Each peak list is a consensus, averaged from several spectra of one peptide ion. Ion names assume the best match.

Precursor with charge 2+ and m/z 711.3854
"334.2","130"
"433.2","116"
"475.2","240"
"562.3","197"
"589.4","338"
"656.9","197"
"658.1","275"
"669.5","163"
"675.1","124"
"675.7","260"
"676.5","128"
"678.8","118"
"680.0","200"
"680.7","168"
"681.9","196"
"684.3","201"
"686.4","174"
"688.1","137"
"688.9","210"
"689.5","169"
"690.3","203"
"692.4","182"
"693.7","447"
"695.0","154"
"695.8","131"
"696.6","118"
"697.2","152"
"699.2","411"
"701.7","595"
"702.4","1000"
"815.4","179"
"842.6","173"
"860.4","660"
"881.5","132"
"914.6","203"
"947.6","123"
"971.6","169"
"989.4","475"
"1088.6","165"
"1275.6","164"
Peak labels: {"y4": 475.2, "y5 +N": 589.4, "y8 +GTL": 860.4, "y9 +E": 989.4, "y10 +V": 1088.6, "b3 +GYL": 334.2, "b4 +V": 433.2, "b5 +E": 562.3, "b9": 947.6, "b12 +SLQ": 1275.6, "y6-H2O": 684.3, "b8-H2O": 815.4}
Best match: GYLVEGTLNSLQK [99%]
Chemical formula: C63H104N16O21
Monoisotopic mass: 1420.7562 Da
Intensity explained: 31%
Cleavages seen: 6 of 12
From protein: ATP-dependent helicase upf1 (upf1, Q09820)

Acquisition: Species of origin: Schizosaccharomyces pombe. The spectra were recorded with CID fragmentation. Expect fragment mass errors of up to 0.5 m/z.